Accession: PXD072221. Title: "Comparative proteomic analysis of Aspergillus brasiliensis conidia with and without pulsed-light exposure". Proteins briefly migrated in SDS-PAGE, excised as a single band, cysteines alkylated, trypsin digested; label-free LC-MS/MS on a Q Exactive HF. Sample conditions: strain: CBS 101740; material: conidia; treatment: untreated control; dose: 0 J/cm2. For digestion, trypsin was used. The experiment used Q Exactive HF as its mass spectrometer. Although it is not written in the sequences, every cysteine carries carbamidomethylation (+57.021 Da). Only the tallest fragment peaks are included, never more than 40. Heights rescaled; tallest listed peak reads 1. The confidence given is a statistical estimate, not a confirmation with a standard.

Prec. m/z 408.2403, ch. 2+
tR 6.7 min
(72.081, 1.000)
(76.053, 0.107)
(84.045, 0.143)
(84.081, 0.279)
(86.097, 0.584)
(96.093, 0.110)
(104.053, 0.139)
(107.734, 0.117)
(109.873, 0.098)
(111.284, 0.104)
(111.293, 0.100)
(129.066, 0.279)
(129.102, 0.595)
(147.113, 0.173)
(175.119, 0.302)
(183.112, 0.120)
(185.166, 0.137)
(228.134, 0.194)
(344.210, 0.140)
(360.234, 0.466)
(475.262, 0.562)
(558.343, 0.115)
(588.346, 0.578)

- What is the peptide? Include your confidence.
  AGVLDGKR
Match confidence: 99%

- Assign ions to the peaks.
  immonium V 72.081 | immonium K-NH3 84.081 | immonium L/I 86.097 | b2 129.066 | y1 175.119 | b3 228.134 | y6++ 344.210 | y3 360.234 | y4 475.262 | y5 588.346

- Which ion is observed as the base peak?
  The signal at m/z 72.081 corresponds to immonium V, namely the immonium ion of valine.